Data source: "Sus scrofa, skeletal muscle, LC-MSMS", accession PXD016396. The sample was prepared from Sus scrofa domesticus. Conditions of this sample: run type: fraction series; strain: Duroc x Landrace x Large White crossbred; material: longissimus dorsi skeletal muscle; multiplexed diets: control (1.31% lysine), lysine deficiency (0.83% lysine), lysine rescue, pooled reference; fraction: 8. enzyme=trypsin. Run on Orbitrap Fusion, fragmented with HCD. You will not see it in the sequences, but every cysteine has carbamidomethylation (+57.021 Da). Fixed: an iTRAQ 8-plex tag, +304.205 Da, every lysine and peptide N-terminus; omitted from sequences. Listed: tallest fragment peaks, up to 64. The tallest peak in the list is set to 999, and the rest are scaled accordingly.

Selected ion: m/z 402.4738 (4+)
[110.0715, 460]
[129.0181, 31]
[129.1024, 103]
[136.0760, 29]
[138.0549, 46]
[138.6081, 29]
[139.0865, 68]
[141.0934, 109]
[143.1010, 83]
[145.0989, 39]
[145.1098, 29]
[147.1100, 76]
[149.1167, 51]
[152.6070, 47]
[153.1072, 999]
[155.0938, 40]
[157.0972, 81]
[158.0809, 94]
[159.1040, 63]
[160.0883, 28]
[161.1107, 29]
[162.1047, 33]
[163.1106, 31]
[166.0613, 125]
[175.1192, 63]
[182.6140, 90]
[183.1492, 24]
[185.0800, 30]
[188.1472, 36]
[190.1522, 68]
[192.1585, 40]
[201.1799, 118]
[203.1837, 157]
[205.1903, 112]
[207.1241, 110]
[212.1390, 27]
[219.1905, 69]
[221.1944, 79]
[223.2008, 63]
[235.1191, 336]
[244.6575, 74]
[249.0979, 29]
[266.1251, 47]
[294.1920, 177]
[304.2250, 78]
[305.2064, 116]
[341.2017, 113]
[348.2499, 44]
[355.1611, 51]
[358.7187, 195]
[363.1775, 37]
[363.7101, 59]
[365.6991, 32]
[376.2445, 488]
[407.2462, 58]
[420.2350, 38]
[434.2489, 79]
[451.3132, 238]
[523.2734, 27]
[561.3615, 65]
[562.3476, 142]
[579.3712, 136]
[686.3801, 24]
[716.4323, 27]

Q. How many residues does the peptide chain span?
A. It contains 9 residues.

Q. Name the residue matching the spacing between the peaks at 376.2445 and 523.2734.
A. gap=147.0289; residue=methionine (M) with oxidation; residue mass=147.0354

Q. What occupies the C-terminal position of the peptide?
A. K = lysine.

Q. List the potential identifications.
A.
* AM(+15.99)GVDPHQK, 99%

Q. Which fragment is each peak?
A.
ion	m/z
y1	451.31
y2	579.37
y3	716.43
y3++	358.72
y4++	407.25
b1	376.24
b2	523.27
y2-H2O	561.36
y2-NH3	562.35
a1	348.25
int PHQ	363.18
immonium H	110.07